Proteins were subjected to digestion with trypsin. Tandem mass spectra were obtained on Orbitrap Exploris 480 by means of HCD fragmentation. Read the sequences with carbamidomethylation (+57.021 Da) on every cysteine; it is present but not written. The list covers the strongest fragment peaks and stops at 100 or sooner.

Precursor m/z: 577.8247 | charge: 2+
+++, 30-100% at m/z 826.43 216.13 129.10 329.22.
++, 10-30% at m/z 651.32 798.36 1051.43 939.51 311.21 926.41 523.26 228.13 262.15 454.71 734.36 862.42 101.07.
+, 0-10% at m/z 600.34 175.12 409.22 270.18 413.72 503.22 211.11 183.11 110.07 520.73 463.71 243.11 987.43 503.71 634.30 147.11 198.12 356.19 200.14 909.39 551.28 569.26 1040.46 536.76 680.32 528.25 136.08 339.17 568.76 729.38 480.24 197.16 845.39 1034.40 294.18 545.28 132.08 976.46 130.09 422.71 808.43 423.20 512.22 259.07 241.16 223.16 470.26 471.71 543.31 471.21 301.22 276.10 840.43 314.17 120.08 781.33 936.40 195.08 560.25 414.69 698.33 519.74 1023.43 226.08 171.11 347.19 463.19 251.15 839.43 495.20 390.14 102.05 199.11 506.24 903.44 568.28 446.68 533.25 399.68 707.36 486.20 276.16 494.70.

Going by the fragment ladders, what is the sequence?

In neutral form, the 2+ precursor at m/z 577.8247 has a mass of 1153.635 Da.

y series read C-terminus first; origin at water plus a proton (19.018):
y1 147.11: +128.09 = K
y2 276.16: +129.05 = E
y3 347.19: +71.03 = A
y5 543.31: +196.12 = tentatively P + V, order unknown
y6 600.34: +57.03 = G
y7 729.38: +129.04 = E
y8 826.43: +97.05 = P
y9 939.51: +113.08 = L/I
What remains between the final y ion and the whole peptide (MH+)? 215.13 = tentatively K + S, order unknown

b ions in order from the N-terminus, measured from a proton (1.007):
b2 216.13: +215.12 = tentatively K + S, order unknown
b3 329.22: +113.09 = L/I

The steps fix {215.12}LPEG{196.12}AEK, where a mass stands for residues that they leave open. L is written for L/I.

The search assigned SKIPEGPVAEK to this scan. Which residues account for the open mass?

215.12: SK, 215.127 by calculation
196.12: PV, 196.121 by calculation
Its calculated mass is 1153.634 Da, and the precursor gives 1153.635.

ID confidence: firm
Labelled peaks: 102.05 E immonium; 129.10 y1-H2O+; 130.09 y1-NH3+; 147.11 y1+; 198.12 b2-H2O+; 199.11 b2-NH3+; 216.13 b2+; 276.16 y2+; 301.22 a3+; 311.21 b3-H2O+; 329.22 b3+; 347.19 y3+; 413.72 y8++; 470.26 y9++; 480.24 int(PEGPV); 543.31 y5+; 551.28 int(PEGPVA); 600.34 y6+; 729.38 y7+; 808.43 y8-H2O+; 826.43 y8+; 939.51 y9+